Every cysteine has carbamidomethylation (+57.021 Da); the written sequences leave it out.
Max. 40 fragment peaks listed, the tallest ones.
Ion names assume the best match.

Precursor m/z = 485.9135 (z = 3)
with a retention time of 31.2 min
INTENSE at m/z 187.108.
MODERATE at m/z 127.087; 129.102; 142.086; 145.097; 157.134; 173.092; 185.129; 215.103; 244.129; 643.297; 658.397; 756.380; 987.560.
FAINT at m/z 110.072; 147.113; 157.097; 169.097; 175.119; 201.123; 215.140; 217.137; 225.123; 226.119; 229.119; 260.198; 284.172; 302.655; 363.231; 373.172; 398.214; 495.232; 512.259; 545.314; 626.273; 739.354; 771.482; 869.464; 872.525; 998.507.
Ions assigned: 187.108: a2, 643.297: y5, 756.380: y6, 244.129: int. VSG, 129.102: y1-H2O, 215.103: b2, 869.464: y7, 373.172: int. SGVE, 229.119: int. VE, 512.259: y4, 284.172: y2, 998.507: y8, 110.072: imm H, 147.113: y1, 157.097: int. GV, 626.273: y5-NH3, 201.123: int. VE-CO, 495.232: y4-NH3, 398.214: y3, 226.119: int. VSG-H2O, 739.354: y6-NH3
Sequence: DVSGVELLMNNHK
Conf.: 99%
Modifications: none
Molecular formula: C61H102N18O21S
Calculated monoisotopic mass: 1454.7188 Da
Precursor error: -0.1 ppm
Explained intensity: 61%
From protein: Spectrin beta chain (EmuJ_000849000, A0A068YF82)
Protein positions: 1939-1951
Organism: Echinococcus multilocularis
Residues the ladder does not order: D1-V2, S3-V5
Further peaks fit a co-eluting peptide: TAIAIDTIINQKR/3 at m/z 486.29, with 173.092: b2, 175.119: y1, 545.314: y4, 658.397: y5, 771.482: y6, 872.525: y7, 987.560: y8

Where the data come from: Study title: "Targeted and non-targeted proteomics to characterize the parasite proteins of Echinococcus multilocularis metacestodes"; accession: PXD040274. Source species: Echinococcus multilocularis. Recorded for this sample: material: metacestode vesicle tissue; method: nanoLC C18, Q Exactive, data-dependent label-free. The proteins were cleaved with trypsin. The peptide ions were fragmented by HCD.